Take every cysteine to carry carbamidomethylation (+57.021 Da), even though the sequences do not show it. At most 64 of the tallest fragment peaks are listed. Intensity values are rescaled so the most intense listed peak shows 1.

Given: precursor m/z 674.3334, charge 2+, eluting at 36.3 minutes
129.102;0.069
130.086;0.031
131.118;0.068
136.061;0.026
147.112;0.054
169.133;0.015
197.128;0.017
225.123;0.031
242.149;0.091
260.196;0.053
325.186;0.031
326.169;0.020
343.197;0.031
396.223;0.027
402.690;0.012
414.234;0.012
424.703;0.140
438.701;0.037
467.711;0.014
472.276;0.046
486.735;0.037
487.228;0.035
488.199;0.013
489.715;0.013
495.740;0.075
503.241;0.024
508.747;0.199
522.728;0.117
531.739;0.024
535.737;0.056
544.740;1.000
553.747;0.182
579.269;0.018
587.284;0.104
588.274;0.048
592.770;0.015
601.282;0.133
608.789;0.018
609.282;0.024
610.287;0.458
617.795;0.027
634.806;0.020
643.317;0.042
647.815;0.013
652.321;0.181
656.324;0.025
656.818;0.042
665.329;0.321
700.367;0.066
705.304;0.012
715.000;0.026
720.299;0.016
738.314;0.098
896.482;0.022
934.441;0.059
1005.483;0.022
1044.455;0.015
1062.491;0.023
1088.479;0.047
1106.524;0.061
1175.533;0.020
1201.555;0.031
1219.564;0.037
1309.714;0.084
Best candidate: LQTAPVPMPDLK with a calcium ion in place of two protons (+37.947 Da); the site is not settled, highly likely
Protein match: Microtubule-associated protein tau (MAPT, P10636)
Residues: 560-571
Observed mass: 1346.652 Da
Peak assignments: 147.11 = y1, 260.20 = y2, 738.31 = y6, 934.44 = y8, 1005.48 = y9, 503.24 = y9 2+, 1106.52 = y10, 617.80 = y11 2+, 242.15 = b2, 343.20 = b3, 414.23 = b4, 1088.48 = b10, 1201.56 = b11, 129.10 = y1-H2O, 130.09 = y1-NH3, 720.30 = y6-H2O, 608.79 = y11-H2O 2+, 609.28 = y11-NH3 2+, 225.12 = b2-NH3, 325.19 = b3-H2O, 326.17 = b3-NH3, 396.22 = b4-H2O, 665.33 = prec-H2O 2+

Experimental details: Sample from Homo sapiens. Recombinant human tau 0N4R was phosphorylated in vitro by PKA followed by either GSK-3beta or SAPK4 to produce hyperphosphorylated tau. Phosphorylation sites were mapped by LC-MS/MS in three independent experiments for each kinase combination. Digest: trypsin. Acquisition was done on Q Exactive.